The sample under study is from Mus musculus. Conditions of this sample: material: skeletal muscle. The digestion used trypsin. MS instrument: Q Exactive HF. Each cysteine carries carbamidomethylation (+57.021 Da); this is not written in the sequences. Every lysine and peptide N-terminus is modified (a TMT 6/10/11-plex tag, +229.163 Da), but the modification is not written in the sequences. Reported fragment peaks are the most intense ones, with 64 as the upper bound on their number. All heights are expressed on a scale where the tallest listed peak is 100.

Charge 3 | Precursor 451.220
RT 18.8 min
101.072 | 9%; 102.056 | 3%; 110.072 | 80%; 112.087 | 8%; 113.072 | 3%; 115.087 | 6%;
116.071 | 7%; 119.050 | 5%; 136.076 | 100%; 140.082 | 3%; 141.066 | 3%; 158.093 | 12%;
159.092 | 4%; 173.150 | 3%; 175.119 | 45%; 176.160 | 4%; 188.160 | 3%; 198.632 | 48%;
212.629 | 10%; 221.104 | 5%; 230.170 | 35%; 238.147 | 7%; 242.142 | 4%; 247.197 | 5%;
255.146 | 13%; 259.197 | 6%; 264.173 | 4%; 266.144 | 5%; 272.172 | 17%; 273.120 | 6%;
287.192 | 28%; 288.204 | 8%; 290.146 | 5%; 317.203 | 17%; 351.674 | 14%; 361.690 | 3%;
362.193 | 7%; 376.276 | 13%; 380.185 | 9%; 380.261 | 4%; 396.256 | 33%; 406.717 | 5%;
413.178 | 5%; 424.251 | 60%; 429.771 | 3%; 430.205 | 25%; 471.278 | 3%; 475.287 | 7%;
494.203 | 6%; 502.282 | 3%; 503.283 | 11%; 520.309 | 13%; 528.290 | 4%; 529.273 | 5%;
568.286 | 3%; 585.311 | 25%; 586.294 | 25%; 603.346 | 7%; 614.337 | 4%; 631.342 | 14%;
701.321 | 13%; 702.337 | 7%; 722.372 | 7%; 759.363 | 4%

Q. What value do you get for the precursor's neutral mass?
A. Multiplying (m/z − 1.00728) by 3 gives a neutral mass of 1350.638 Da.

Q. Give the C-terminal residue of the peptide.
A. Arginine (R)

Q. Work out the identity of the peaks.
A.
y1+ +R 175.12
y2+ +D 290.15
y4+ +GM[+15.9949] 494.20
b1+ +G 287.19
b2+ +H 424.25
b2++ 212.63
b4+ +YD 702.34
b4++ 351.67
b5+ +G 759.36
b5++ 380.19
y1-NH3+ 158.09
y2-NH3+ 273.12
y4-CH4SO+ 430.21
y5-CH4SO+ 529.27
y6-CH4SO+ 586.29
y7-CH4SO+ 701.32
a1+ 259.20
a2+ 396.26
imm H 110.07
imm R-NH3 112.09
imm Y 136.08
intact tag 230.17

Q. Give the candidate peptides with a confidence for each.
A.
1) GHYDGVGM[+15.9949]DR - 90%

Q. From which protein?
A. Nebulin-related-anchoring protein (Nrap, Q80XB4), residues 415 to 424.

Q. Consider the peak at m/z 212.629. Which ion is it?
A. m/z 212.629 represents b2++, namely the first 2 residues (GH), charge 2+.